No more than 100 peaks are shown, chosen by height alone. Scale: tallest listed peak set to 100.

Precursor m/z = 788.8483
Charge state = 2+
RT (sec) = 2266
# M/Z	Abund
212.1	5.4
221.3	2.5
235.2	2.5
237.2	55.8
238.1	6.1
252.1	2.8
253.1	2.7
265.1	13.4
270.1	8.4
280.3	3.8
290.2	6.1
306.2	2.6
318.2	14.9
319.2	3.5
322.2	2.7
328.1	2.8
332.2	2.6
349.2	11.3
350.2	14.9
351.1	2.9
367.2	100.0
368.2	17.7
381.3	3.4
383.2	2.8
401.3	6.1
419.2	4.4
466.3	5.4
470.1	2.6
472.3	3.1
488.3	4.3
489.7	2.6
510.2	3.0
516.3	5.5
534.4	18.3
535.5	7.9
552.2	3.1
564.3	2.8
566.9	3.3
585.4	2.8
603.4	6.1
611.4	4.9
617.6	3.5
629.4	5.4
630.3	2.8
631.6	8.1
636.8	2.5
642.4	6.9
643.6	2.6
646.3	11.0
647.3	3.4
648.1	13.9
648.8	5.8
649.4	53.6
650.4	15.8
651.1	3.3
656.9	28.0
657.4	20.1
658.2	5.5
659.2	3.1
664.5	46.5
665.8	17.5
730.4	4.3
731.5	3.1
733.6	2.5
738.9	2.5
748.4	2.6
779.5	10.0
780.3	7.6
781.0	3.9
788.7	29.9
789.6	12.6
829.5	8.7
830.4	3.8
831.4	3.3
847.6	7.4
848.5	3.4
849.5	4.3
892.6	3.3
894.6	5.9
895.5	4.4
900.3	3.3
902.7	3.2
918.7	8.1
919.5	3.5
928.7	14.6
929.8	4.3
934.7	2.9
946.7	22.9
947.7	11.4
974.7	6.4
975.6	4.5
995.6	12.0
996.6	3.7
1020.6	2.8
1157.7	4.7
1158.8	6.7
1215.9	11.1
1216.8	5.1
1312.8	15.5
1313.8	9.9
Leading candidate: TYPGYTDDPTVPNH
ID confidence: 99%
Formula: C70H97N17O25 | Mass error: -1.3 ppm | Share of listed intensity explained: 46% | Bond coverage: 10 of 13 | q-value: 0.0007 | Specificity: one end was not made by the enzyme | Residues the ladder does not order: T1-Y2, P9-T10, N13-H14
Annotation: a2 at 237.2, b2 at 265.1, y2 at 270.1, y3-H2O at 349.2, y3-NH3 at 350.2, y3-NH3 M+1 at 351.1, y3 at 367.2, y3 M+1 at 368.2, b4-H2O at 401.3, b4 at 419.2, y4 at 466.3, b5-H2O at 564.3, y6-H2O at 646.3, y6-H2O M+1 at 647.3, y12-H2O++ at 648.1, y12++ at 656.9, y6 at 664.5, y7 at 779.5, y8 at 894.6, y9 at 995.6, y9 M+1 at 996.6, y10 at 1158.8, y11 at 1215.9, y11 M+1 at 1216.8, y12 at 1312.8, y12 M+1 at 1313.8

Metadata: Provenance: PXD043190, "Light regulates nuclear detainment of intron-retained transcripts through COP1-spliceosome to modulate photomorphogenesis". Sample species: Arabidopsis thaliana. Recorded for this sample: genotype: DCS4 overexpression (Flag tag); treatment: immunoprecipitation bait DCS4 (Flag tag). Cleavage enzyme: trypsin. The measurements used Orbitrap Fusion as the mass spectrometer and HCD for fragmentation. The fragment scans are low resolution (about ±0.5 m/z).